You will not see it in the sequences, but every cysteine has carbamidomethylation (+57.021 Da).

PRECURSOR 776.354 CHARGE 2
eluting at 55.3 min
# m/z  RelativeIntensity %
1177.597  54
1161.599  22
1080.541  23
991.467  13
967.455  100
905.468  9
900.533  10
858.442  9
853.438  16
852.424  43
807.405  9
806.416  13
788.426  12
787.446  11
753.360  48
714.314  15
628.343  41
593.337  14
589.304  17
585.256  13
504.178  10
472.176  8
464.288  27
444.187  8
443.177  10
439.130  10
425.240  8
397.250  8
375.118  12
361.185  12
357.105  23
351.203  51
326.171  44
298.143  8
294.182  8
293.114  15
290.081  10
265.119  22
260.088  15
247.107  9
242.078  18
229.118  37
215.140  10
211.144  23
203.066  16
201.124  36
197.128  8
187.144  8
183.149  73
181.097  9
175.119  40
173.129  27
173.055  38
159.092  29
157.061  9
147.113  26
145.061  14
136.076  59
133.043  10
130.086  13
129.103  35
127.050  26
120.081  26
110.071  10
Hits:
* GDSDPIDVCEIGFK (prob. 99%)
Modified residues: only the fixed ones | Theoretical neutral mass: 1550.6923 Da | Share of listed intensity explained: 64% | Bond coverage: 12 of 13 | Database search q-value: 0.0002 | From protein: Inorganic pyrophosphatase (RRG08_027704, A0AAE0XM83) | Species: Elysia crispata | Neutral mass: 1550.693 Da | Order not shown by the fragments: G1-D2
Assignments: y1 = 147.113; y2 = 294.182; y3 = 351.203; y4 = 464.288; y5 = 593.337; y6 = 753.360; y7 = 852.424; y8 = 967.455; y9 = 1080.541; y10 = 1177.597; y10^2+ = 589.304; b2 = 173.055; b3 = 260.088; b4 = 375.118; b5 = 472.176; b6 = 585.256; y1-18 = 129.103; y1-17 = 130.086; b3-18 = 242.078; b4-18 = 357.105; a2 = 145.061; int PI-28 = 183.149; int ID-28 = 201.124; int DS = 203.066; int PI = 211.144; int ID = 229.118; int CE = 290.081; int DPI = 326.171; int PIDV = 425.240; int DVCE = 504.178; int PIDVCE = 714.314; immonium F = 120.081; immonium C(cam) = 133.043

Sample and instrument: Sample organism: Elysia crispata. Mucus extracted in Tris/urea/SDS buffer, reduced, alkylated, acetone-precipitated; SDS-PAGE, in-gel trypsin digestion; nanoLC (EASY-Spray C18, 120 min gradient) on Q Exactive Orbitrap MS/MS. Recorded for this sample: material: mucus; time: adult. Digestion protease: trypsin. The instrument in this experiment was Q Exactive; ions were fragmented by HCD.